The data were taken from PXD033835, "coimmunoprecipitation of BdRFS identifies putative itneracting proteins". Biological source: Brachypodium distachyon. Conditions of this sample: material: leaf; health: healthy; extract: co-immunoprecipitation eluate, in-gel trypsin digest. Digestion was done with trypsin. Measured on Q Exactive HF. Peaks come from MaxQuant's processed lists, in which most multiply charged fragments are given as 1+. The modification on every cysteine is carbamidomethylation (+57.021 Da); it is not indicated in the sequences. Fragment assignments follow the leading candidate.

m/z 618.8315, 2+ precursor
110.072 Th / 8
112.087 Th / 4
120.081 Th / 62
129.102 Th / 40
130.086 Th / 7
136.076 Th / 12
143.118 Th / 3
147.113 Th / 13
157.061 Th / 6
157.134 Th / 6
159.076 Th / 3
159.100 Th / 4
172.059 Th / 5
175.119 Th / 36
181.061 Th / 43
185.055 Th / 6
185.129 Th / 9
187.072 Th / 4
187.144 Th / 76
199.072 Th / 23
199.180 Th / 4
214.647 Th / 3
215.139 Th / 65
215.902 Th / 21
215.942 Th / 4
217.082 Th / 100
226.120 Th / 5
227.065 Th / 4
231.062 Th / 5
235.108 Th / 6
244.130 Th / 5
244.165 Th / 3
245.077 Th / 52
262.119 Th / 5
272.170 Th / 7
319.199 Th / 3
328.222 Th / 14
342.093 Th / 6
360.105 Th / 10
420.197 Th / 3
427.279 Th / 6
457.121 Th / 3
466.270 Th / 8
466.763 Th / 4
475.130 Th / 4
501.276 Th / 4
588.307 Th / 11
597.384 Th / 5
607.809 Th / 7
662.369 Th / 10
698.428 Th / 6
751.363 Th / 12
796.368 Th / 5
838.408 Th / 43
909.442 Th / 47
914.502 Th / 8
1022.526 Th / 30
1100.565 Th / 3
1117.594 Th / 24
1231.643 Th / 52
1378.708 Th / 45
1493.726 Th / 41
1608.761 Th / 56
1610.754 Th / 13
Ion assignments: y1 +R at 175.12; y2 +P at 272.17; y4 +QT at 501.28; y5 +S at 588.31; y6 +Y at 751.36; y7 +S at 838.41; y8 +A at 909.44; y9 +L at 1022.53; b2 +TL at 215.14; b3 +L at 328.22; y10-H2O at 1117.59; a2 at 187.14; imm(R-NH3) at 112.09; imm(Y) at 136.08
Putative peptide: TLLASYSQTPR (0.99)
Modifications: none | Monoisotopic mass: 1235.6510 Da | Mass error: -2.1 ppm | Share of listed intensity explained: 34% | Bond coverage: 8 of 10 | Protein match: Cell division cycle 5-like protein (LOC100830760, I1IIB3) | Location: 334-344 | Measured neutral mass: 1235.648 Da | Order not shown by the fragments: T1-L2, Q8-T9